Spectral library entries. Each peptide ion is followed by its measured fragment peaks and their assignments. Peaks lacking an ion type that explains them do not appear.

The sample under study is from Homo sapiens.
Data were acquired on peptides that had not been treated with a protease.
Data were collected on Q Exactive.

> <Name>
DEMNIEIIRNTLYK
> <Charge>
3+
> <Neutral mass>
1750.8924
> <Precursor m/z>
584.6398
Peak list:
129.102  5.98 (y1-H2O)
130.086  2.47 (y1-NH3)
136.076  14.60 (imm(Y))
147.113  6.97 (y1)
200.139  4.59 (internal-NI-CO)
215.139  1.35 (internal-TL)
216.098  1.40 (internal-NT)
217.082  33.79 (a2)
228.135  1.59 (internal-NI)
243.135  1.20 (internal-IE)
245.077  24.39 (b2)
246.091  5.64 (internal-MN)
292.164  1.68 (y2-H2O)
310.176  12.59 (y2)
329.183  3.13 (internal-NTL)
357.177  1.42 (internal-NIE)
359.174  1.41 (internal-MNI)
376.117  1.21 (b3)
488.215  1.54 (internal-EMNI)
490.159  1.13 (b4)
745.411  1.08 (y12-H2O²⁺)
794.455  3.32 (y6)
907.537  10.68 (y7)
1020.617  18.92 (y8)
1131.647  2.87 (y9-H2O)
1132.646  3.48 (y9-H2O+i)
1149.663  47.12 (y9)
1262.743  29.86 (y10)
1359.765  9.33 (y11-NH3)
1376.787  65.43 (y11)
1490.813  6.85 (y12-NH3)
1507.827  100.00 (y12)
1618.856  3.15 (y13-H2O)
Confidence in the match: very strong

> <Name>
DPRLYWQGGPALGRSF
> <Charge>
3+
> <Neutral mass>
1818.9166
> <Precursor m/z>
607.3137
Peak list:
120.079  1.97 (imm(F))
127.087  1.56 (internal-GP-CO)
136.076  8.94 (imm(Y))
141.102  2.26 (internal-PA-CO)
155.082  1.80 (internal-GP)
159.092  16.86 (imm(W))
166.086  1.24 (y1)
169.097  3.92 (internal-PA)
212.104  1.76 (internal-GGP)
226.119  1.82 (internal-GPA)
254.162  2.80 (internal-PR)
283.143  1.74 (internal-GGPA)
315.146  1.75 (internal-WQ)
350.149  1.30 (internal-YW)
367.246  1.99 (internal-PRL)
369.189  2.06 (b3)
402.720  1.62 (y8²⁺)
466.241  33.45 (y4)
482.272  1.97 (b4)
530.309  30.91 (internal-PRLY)
579.326  31.79 (y5)
645.334  17.05 (b5)
650.363  24.28 (y6)
716.390  29.32 (internal-PRLYW)
729.407  1.44 (y7-H2O)
730.391  1.63 (y7-NH3)
747.415  100.00 (y7)
787.415  1.18 (y8-NH3)
803.421  5.77 (a6)
804.435  16.13 (y8)
813.400  2.01 (b6-H2O)
831.419  18.01 (b6)
844.446  18.40 (internal-PRLYWQ)
861.457  72.71 (y9)
941.463  4.56 (b7-H2O)
971.508  5.88 (y10-H2O)
972.492  5.07 (y10-NH3)
989.523  6.16 (y10)
1016.499  2.18 (b8)
1056.502  1.36 (b9-NH3)
1073.518  18.26 (b9)
1241.618  2.28 (b11)
Confidence in the match: very strong

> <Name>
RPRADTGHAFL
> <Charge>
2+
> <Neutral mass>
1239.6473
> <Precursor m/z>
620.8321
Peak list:
596.326  3.29 (b5)
645.334  2.15 (y6)
863.457  1.42 (a8)
874.426  3.50 (b8-NH3)
891.452  4.64 (b8)
934.495  2.47 (a9)
945.462  3.75 (b9-NH3)
962.495  6.77 (b9)
1081.564  2.27 (a10)
1084.553  1.68 (y10)
1092.534  1.70 (b10-NH3)
1109.558  6.47 (b10)
1240.652  100.00 (precursor)
Confidence in the match: very strong